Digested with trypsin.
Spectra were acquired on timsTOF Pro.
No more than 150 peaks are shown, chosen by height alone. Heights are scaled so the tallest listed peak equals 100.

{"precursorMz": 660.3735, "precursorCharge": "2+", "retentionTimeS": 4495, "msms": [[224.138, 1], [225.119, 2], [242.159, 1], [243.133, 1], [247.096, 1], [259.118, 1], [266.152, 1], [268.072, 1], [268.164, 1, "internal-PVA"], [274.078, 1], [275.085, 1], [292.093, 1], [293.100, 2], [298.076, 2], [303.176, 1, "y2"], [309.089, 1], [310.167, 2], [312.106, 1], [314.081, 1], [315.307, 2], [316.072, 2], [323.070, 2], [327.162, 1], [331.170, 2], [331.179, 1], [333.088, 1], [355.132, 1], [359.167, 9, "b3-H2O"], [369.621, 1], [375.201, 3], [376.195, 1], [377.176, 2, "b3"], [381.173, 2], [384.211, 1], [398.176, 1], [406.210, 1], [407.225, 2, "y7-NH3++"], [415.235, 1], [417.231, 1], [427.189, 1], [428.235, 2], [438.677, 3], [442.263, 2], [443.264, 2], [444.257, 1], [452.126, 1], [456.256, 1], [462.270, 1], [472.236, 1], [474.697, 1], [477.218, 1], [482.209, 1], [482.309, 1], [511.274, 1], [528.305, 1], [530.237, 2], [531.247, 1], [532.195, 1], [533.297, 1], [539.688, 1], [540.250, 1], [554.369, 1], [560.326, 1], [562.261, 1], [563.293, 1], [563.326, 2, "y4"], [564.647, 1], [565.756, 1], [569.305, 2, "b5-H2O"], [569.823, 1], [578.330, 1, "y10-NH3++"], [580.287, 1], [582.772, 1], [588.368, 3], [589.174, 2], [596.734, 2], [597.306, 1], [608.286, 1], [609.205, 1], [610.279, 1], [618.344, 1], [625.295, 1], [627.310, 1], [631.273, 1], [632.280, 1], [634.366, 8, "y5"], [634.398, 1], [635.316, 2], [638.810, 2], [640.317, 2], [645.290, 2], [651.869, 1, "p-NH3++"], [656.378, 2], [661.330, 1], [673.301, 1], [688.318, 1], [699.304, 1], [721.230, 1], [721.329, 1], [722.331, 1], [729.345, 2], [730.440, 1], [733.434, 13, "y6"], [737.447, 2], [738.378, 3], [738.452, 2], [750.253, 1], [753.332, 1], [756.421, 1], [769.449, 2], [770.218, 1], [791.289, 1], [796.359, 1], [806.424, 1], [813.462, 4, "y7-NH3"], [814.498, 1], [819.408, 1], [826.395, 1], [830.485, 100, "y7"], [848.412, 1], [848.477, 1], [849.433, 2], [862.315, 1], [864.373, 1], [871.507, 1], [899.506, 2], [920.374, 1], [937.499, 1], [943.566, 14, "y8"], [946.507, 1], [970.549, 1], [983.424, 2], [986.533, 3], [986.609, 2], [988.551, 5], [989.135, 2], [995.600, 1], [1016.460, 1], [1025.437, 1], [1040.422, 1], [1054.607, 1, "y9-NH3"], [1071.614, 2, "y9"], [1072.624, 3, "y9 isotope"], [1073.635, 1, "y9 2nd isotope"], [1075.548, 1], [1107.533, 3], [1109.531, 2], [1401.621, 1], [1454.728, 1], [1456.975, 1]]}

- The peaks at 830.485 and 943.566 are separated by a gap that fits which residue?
  The spacing of 113.081 matches leucine or isoleucine (L/I), whose residue mass is 113.084.

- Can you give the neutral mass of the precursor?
  Mass (neutral) 1318.732 Da, computed as (m/z − 1.00728) × 2.

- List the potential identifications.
  FTQLPVAFLQR
How sure: 99%
Other contenders: -

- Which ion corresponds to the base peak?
  Ion y7 is the peak at m/z 830.485: the last 7 residues (PVAFLQR), charge 1+.